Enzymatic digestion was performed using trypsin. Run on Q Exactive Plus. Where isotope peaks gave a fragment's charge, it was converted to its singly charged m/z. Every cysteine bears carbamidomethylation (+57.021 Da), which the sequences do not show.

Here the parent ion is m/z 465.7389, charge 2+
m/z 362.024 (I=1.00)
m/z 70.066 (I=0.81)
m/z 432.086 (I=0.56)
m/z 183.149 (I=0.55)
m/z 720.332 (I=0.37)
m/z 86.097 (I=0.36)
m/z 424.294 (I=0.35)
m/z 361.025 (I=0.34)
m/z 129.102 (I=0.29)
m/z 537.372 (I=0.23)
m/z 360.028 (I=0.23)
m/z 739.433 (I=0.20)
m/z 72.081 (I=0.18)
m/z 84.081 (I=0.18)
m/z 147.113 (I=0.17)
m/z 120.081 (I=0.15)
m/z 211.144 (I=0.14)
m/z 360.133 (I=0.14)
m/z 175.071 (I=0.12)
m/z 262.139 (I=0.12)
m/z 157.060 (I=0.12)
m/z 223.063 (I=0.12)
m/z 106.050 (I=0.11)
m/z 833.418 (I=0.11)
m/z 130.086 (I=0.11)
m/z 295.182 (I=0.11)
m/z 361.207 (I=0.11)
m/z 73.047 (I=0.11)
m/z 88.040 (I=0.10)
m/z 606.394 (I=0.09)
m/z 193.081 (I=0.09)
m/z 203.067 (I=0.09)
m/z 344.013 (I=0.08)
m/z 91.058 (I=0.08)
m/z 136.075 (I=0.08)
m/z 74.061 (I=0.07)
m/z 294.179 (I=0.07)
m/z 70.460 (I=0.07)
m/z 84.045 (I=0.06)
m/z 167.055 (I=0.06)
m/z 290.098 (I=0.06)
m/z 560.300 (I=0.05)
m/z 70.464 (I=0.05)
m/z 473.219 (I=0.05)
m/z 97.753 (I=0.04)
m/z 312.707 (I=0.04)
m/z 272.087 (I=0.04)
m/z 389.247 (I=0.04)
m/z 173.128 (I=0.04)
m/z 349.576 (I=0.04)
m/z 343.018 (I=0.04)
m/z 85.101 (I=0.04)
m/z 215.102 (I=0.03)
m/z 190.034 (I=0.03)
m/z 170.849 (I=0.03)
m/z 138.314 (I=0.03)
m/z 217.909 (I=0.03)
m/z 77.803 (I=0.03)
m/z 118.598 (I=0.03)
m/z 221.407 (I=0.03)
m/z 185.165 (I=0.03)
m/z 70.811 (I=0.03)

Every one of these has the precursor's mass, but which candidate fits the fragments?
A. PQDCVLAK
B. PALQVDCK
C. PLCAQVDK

Answer: C
Ion types: b and y; matched: 2 for A, 2 for B and 7 for C.

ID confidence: high
Fragment matches: 147.113 -> y1 +K; 262.139 -> y2 +D; 361.207 -> y3 +V; 560.300 -> y5 +AQ; 720.332 -> y6 +C; 833.418 -> y7 +L; 211.144 -> b2 +PL; 129.102 -> y1-H2O; 130.086 -> y1-NH3; 183.149 -> a2; 360.133 -> CAQ internal; 473.219 -> LCAQ internal; 70.066 -> P immonium; 72.081 -> V immonium; 84.045 -> Q-NH3 immonium; 84.081 -> K-NH3 immonium; 86.097 -> L/I immonium; 88.040 -> D immonium